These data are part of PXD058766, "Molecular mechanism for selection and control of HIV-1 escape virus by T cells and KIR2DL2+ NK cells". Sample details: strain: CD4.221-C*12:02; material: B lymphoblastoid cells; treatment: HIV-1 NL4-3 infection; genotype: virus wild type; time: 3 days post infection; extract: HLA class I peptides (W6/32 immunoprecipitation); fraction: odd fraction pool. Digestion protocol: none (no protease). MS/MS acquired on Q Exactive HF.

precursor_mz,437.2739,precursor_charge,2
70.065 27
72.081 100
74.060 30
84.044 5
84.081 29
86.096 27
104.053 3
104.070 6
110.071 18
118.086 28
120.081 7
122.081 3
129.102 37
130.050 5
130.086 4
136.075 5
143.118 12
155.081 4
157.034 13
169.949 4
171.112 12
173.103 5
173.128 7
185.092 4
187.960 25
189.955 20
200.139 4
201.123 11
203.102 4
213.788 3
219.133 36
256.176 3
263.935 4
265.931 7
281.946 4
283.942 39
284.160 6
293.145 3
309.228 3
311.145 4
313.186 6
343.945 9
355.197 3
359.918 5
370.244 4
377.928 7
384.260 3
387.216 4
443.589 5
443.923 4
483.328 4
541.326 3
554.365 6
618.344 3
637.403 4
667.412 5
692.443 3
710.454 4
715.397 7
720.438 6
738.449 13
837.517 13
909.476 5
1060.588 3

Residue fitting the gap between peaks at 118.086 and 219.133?
Observed difference: 101.047. Matching residue: threonine (T). Residue mass: 101.048.

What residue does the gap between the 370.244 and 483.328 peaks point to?
Measured gap 113.084 versus residue mass 113.084: a match to leucine or isoleucine (L/I).

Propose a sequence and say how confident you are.
VAKAIATTV
Est. probability: 99%

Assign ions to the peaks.
72.08 is V immonium, 74.06 is T immonium, 84.08 is K-NH3 immonium, 86.10 is L/I immonium, 118.09 is y1, 143.12 is a2, 171.11 is b2, 201.12 is y2-H2O, 219.13 is y2, 370.24 is b4, 384.26 is int. AKAI, 483.33 is b5, 554.37 is b6, 637.40 is b7-H2O, 738.45 is b8-H2O